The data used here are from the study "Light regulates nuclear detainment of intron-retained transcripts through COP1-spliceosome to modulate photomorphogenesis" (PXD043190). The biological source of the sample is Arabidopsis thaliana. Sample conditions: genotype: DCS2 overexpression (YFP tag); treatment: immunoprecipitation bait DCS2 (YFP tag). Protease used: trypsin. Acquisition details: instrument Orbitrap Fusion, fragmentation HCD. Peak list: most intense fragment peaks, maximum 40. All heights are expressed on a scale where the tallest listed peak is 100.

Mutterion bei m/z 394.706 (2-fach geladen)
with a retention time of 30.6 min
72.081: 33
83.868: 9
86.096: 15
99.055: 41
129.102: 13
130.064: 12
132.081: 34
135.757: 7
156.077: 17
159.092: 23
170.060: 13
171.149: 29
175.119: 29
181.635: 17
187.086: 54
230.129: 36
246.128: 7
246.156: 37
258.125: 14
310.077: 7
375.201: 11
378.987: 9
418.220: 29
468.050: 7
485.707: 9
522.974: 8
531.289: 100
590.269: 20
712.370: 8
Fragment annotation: 72.08 = imm. V, 159.09 = imm. W, 175.12 = y1, 230.13 = a2, 246.16 = y2, 258.13 = b2, 375.20 = y3, 531.29 = y5
Putative peptide: AWGVEAR - fairly confident
Modifications: none
Observed mass: 787.397 Da
Peptide ends: one end was not made by the enzyme
Order not shown by the fragments: A1-W2, G3-V4